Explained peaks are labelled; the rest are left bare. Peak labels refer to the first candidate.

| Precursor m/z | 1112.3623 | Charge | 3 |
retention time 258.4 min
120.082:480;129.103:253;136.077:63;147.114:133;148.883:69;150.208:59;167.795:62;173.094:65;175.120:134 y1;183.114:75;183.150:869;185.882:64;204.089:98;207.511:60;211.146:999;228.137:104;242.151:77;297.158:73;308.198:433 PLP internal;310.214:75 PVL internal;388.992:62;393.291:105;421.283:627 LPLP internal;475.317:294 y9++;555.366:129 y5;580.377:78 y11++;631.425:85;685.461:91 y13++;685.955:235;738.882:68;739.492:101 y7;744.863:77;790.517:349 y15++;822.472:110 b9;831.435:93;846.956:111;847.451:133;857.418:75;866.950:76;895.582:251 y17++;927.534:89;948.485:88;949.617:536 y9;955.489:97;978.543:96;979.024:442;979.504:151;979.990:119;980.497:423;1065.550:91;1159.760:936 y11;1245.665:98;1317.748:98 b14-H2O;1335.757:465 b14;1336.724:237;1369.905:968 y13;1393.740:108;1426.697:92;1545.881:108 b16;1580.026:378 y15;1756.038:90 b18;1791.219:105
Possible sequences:
* SGPLASPVLLETGLPLPLPLPLPLPLALPAVLR | strong, 90%
Explained intensity: 47% | Source protein: Histone-lysine N-methyltransferase SETD1B (SETD1B, Q9UPS6) | Position in protein: 1459-1491 | Residues whose order the peaks leave open: S1-L9, L10-L14, P15-L16, P17-L18, P19-L20, P21-L22, P23-L24, P25-L26, A27-L28, P29-L32

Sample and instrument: The sample under study is from Homo sapiens. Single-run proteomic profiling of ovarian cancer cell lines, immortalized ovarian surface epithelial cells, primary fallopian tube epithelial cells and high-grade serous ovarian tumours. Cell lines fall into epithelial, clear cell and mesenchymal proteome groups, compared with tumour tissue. Sample conditions: material: cell line; strain: IOSE397. The peptides come from proteins digested with trypsin. Fragmentation was done with HCD.